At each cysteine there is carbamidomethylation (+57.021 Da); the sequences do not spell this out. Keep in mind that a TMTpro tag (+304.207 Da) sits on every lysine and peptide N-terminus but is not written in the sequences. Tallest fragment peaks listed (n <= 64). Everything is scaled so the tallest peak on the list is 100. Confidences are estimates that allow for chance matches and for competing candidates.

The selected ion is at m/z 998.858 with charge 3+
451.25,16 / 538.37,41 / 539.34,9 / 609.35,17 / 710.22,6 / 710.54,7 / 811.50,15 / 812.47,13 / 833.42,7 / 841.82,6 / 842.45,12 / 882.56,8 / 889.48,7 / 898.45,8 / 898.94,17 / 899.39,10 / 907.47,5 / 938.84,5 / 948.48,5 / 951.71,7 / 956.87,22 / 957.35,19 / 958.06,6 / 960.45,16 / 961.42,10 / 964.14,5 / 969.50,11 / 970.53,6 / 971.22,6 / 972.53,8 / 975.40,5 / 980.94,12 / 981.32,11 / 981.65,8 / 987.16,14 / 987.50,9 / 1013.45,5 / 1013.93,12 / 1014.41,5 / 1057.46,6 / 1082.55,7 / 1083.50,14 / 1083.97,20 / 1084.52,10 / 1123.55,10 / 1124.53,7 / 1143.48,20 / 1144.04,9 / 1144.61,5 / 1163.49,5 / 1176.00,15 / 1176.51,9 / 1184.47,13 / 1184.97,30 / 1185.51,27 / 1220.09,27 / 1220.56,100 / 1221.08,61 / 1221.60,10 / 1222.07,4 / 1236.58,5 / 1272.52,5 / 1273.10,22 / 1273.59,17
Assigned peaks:
- y1 +K, 451.25
- y2 +S, 538.37
- y3 +A, 609.35
- y4 +T, 710.54
- y5 +T, 811.50
- y6 +A, 882.56
- y7 +S, 969.50
- y8 +L, 1082.55
- b7, 889.48
- b8 +A, 960.45
- b9 +Y, 1123.55
- b10 +L, 1236.58
- b14++, 841.82
- b15++ +M, 907.47
- b16++ +V, 956.87
- b17++ +L, 1013.93
- b15-H2O++, 898.45
- b19-H2O++, 1083.50
- b22-H2O++, 1220.56
- y2 isotope, 539.34
- b8 isotope, 961.42
- y7 isotope, 970.53
- b9 isotope, 1124.53
First choice: QAAGSAVAYLDDDTMVLSATTASK
Match confidence: confident
Elemental formula: C116[13C]14H214N28[15N]4O45S
Intensity explained: 41%
Source protein: Polyribonucleotide nucleotidyltransferase (pnp, A0ABY3WHJ1)
Residues: 32-55
Precursor neutral mass: 2993.552 Da

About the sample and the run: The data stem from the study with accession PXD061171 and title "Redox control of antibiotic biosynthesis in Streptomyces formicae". Species: Streptomyces formicae. Sample details: material: whole-cell biomass; medium: SFM agar; time: 5 days growth. The enzyme used for digestion was trypsin. Fragment spectra were generated by CID and measured on Orbitrap Eclipse. Fragments were measured at unit resolution, so match them within 0.5 m/z.